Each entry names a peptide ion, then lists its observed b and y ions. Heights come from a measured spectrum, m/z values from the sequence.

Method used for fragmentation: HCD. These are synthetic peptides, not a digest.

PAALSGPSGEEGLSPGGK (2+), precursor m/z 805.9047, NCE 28
(240.134) 100 b3
(358.208) 87 y4
(1258.591) 75 y14
(1171.559) 60 y13
(1114.537) 45 y12
(353.218) 44 b4
(445.241) 43 y5
(440.250) 31 b5
(169.097) 31 b2
(1371.675) 16 y15
(1253.601) 16 b14
(615.346) 15 y7
(497.272) 13 b6
(930.453) 12 y10
(1442.712) 10 y16
(721.860) 9 y16^2+
(744.389) 9 y8
(629.799) 8 y14^2+
(1166.569) 8 b13
(557.772) 7 y12^2+
(686.341) 7 y15^2+
(996.463) 6 b11
(204.134) 5 y2
(586.283) 5 y13^2+
(1017.485) 5 y11
(261.156) 5 y3
(681.357) 5 b8
(867.421) 5 b10
(873.431) 4 y9
(1513.749) 4 y17
(147.113) 3 y1
(1053.485) 3 b12
(558.325) 3 y6
(738.378) 1 b9
(594.325) 1 b7

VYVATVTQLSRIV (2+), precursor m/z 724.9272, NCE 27
(263.139) 100 b2
(816.494) 59 y7
(362.207) 43 b3
(1087.647) 41 y10
(1016.610) 35 y9
(474.303) 24 y4
(1186.715) 24 y11
(915.562) 23 y8
(587.388) 17 y5
(715.446) 15 y6
(433.245) 14 b4
(387.271) 14 y3
(231.170) 12 y2
(1218.684) 12 b11
(534.292) 11 b5
(633.361) 6 b6
(609.846) 5 b11^2+
(975.551) 4 b9
(666.388) 3 b12^2+
(593.861) 2 y11^2+
(862.467) 2 b8
(734.408) 2 b7
(1349.779) 1 y12
(1331.768) 1 b12
(675.393) 1 y12^2+
(408.751) 1 y7^2+
(118.086) 1 y1
(1062.583) 1 b10
(508.809) 1 y9^2+
(458.285) 1 y8^2+

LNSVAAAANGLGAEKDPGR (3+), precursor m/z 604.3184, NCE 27
(699.360) 100 y15^2+
(792.410) 57 y17^2+
(329.193) 53 y3
(663.842) 38 y14^2+
(228.134) 24 b2
(628.323) 24 y13^2+
(748.894) 22 y16^2+
(849.432) 14 y18^2+
(592.805) 14 y12^2+
(315.166) 12 b3
(829.416) 7 y8
(1255.639) 5 y13
(999.522) 5 y10
(557.286) 5 y11^2+
(414.235) 3 b4
(444.220) 3 y4
(572.315) 2 y5
(701.358) 2 y6
(175.119) 2 y1
(1113.565) 2 y11
(485.272) 2 b5
(500.265) 2 y10^2+
(772.395) 1 y7
(1184.602) 1 y12
(415.212) 1 y8^2+
(1039.553) 1 b12

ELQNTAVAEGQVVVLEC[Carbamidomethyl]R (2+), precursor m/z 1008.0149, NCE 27
(1259.641) 100 y11
(1059.562) 56 y9
(1358.710) 48 y12
(577.276) 45 y4
(1188.604) 44 y10
(676.345) 38 y5
(1429.747) 28 y13
(464.192) 26 y3
(775.413) 26 y6
(335.150) 20 y2
(657.320) 17 b6
(874.482) 16 y7
(586.283) 16 b5
(756.389) 15 b7
(371.193) 10 b3
(1002.540) 9 y8
(1530.794) 9 y14
(485.235) 7 b4
(1644.837) 7 y15
(956.468) 7 b9
(827.426) 7 b8
(1240.617) 6 b12
(175.119) 4 y1
(1339.685) 4 b13
(886.952) 4 y16^2+
(1141.548) 3 b11
(243.134) 2 b2
(1438.754) 1 b14
(1013.490) 1 b10